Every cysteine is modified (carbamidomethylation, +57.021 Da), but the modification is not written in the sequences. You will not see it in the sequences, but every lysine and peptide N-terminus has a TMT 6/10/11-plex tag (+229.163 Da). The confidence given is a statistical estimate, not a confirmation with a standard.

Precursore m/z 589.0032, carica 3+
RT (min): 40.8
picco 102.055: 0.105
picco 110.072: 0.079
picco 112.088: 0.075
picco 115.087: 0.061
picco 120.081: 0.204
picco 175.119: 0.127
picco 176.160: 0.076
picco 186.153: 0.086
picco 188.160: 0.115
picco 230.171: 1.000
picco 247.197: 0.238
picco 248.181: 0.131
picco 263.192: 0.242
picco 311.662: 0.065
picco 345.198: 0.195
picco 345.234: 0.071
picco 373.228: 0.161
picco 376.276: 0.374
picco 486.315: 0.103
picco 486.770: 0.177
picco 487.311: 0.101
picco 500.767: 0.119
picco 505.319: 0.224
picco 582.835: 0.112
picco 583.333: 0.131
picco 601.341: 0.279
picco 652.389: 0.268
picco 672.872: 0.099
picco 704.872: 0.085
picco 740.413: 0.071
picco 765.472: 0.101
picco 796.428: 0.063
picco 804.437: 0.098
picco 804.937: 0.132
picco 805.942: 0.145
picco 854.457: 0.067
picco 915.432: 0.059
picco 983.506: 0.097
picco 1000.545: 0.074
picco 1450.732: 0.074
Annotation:
- y1, 376.28
- y2, 505.32
- y3, 652.39
- y4, 765.47
- y7++, 582.84
- b1, 373.23
- b2, 486.32
- b3, 601.34
- b6++, 500.77
- y2-H2O, 487.31
- b4-NH3, 740.41
- b5-NH3, 854.46
- b6-NH3, 983.51
- a1, 345.23
- prec-NH3+++, 583.33
- imm. E, 102.06
- imm. R-NH3, 112.09
- imm. F, 120.08
- cleaved tag, 230.17
First choice: E(me)LDRNELFEK
Estimated confidence: good
Lower-ranked matches: nothing close
PTMs: methylation on E1; Formula: C73[13C]8H131N17[15N]2O24; Calculated mass: 1763.9823 Da; Matched intensity: 60%; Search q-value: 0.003

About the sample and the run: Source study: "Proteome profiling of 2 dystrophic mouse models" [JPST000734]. The origin of the sample is Mus musculus. Conditions of this sample: strain: C57BL/6 background; material: tibialis anterior muscle; health: mixed: healthy and Duchenne muscular dystrophy models; time: 80 weeks of age; multiplexed genotypes: wild type, mdx, mdx52 (3 mice each); fraction: IEF fraction 67. Proteolytic enzyme: trypsin. Mass spectrometer Q Exactive, fragmentation HCD.